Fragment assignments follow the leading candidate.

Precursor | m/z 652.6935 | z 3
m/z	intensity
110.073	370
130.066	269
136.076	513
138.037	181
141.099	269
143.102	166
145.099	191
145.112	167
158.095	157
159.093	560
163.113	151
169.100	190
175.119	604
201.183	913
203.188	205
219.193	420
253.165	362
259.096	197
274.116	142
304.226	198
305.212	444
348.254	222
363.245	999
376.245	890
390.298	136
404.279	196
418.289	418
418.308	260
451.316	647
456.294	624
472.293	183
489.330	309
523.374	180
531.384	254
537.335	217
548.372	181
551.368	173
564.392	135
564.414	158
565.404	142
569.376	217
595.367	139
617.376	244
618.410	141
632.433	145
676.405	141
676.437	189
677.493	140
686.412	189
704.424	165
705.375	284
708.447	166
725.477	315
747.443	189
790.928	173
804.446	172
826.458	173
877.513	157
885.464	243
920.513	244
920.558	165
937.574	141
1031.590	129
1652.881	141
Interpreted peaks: y1-NH3 = 158.095, imm. W = 159.093, y1 = 175.119, cleaved tag = 305.212, a1 = 348.254, y6++ = 363.245, b1 = 376.245, y4 = 456.294, b2 = 489.330, y5-NH3 = 595.367, b4-H2O = 686.412, b4 = 704.424, y6-NH3 = 708.447, y6 = 725.477, y13++ = 790.928, y8-NH3 = 920.513, y8 = 937.574
Potential peptides:
- [iTRAQ8plex]-ALQSWEPDLRPALR [confident]
Monoisotopic mass: 1955.0895 Da
Backbone bonds with an ion: 7 of 13

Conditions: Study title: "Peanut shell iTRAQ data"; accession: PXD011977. The sample was taken from Arachis hypogaea. Experimental condition: run type: fraction series; material: shell; extract: high-pH reversed-phase peptide fraction; itraq channels: mixed treatment conditions. Proteolysis was carried out with trypsin. Acquisition was done on TripleTOF 5600.